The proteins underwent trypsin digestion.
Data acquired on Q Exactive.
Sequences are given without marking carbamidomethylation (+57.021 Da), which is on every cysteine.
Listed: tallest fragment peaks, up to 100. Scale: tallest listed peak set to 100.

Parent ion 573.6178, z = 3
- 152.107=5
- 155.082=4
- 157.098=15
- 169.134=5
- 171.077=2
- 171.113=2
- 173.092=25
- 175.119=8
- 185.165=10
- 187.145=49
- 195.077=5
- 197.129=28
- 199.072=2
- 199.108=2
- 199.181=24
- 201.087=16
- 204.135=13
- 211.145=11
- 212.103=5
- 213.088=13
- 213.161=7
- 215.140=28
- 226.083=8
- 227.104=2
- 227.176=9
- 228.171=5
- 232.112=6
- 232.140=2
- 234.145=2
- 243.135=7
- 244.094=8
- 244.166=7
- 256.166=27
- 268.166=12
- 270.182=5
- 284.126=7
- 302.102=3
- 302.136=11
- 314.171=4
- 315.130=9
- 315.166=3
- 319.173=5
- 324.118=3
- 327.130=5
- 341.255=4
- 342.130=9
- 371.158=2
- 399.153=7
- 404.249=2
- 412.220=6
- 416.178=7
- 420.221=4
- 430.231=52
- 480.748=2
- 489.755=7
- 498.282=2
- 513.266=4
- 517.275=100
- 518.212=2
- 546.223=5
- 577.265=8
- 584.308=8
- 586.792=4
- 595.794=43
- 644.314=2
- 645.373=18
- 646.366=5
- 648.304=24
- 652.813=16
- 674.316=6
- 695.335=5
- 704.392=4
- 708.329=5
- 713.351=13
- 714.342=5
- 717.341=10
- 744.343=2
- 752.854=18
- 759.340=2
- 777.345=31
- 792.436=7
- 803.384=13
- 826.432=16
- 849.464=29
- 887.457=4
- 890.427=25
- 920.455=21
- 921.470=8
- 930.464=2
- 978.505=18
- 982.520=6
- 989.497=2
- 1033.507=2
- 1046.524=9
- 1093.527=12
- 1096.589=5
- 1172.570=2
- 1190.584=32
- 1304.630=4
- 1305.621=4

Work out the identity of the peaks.
155.082,int. TA-H2O
171.113,int. PT-CO
173.092,int. TA
175.119,y1
187.145,a2
197.129,b2-H2O
199.108,int. PT
201.087,int. AE
212.103,int. NP
213.088,int. PD
215.140,b2
226.083,int. EN-H2O
232.140,y2
244.094,int. EN
268.166,b3-H2O
284.126,int. TAE-H2O
302.136,int. TAE
315.130,int. AEN
319.173,y3
324.118,int. PDE-H2O
327.130,int. NPD
342.130,int. PDE
399.153,int. PDEG
416.178,int. TAEN
420.221,y4
480.748,y9-H2O^2
489.755,y9^2
517.275,y5
546.223,int. PDEGF
586.792,y11-H2O^2
595.794,y11^2
645.373,y6
652.813,y12^2
674.316,int. PDEGFK
708.329,y13-H2O^2
717.341,y13^2
752.854,y14^2
792.436,y7
803.384,y15^2
849.464,y8
978.505,y9
1093.527,y10
1172.570,y11-H2O
1190.584,y11
1304.630,y12

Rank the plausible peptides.
ITAENPDEGFKPTSGR, 99%

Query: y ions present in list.
y1, y2, y3, y4, y5, y6, y7, y8, y9, y10, y11, y12, y13, y14 and y15.